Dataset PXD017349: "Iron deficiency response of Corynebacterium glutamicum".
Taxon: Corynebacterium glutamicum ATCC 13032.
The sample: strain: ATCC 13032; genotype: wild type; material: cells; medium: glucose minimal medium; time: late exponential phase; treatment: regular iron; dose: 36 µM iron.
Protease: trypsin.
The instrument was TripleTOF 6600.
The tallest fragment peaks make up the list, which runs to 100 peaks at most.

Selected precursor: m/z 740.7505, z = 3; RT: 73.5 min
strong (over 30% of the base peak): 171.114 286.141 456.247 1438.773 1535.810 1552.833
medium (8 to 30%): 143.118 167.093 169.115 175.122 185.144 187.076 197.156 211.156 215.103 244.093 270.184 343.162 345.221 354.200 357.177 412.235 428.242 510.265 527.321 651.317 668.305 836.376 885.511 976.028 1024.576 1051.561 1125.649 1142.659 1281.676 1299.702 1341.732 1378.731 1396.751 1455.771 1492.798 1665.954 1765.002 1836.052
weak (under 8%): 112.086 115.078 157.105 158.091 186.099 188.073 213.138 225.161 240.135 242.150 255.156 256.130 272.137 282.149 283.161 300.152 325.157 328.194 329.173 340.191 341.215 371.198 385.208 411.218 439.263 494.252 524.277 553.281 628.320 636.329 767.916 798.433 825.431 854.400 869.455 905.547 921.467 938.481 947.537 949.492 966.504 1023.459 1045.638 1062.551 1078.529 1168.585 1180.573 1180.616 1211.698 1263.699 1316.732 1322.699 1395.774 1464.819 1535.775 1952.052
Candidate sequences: {"GLVDAVIPPSETRGQIIEGLR": "high"}
Modifications: none
Error: +1.0 ppm
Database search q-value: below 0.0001
Protein match: Detergent sensitivity rescuer dtsR2 (Cgl0707, Q8NSG8)
Position in protein: 498-518
Species: Corynebacterium glutamicum
Observed mass: 2219.230 Da
Residues whose order the peaks leave open: G1-L2, P9-E11, T12-R13, G14-E18, G19-L20
Matched peaks: imm(R-NH3) = 112.086, a2+ = 143.118, y1-NH3+ = 158.091, b2+ = 171.114, y1+ = 175.122, internal VD = 215.103, internal QI = 242.150, b3+ = 270.184, internal VDA = 286.141, y3-NH3+ = 328.194, y3+ = 345.221, b4+ = 385.208, b5+ = 456.247, y14-H2O++ = 767.916, y8+ = 885.511, y18++ = 976.028, y9-NH3+ = 1024.576, y10-NH3+ = 1125.649, y10+ = 1142.659, y12-NH3+ = 1341.732, y13-NH3+ = 1438.773, y13+ = 1455.771, y14-NH3+ = 1535.810, y14+ = 1552.833, y15+ = 1665.954, y16+ = 1765.002, y17+ = 1836.052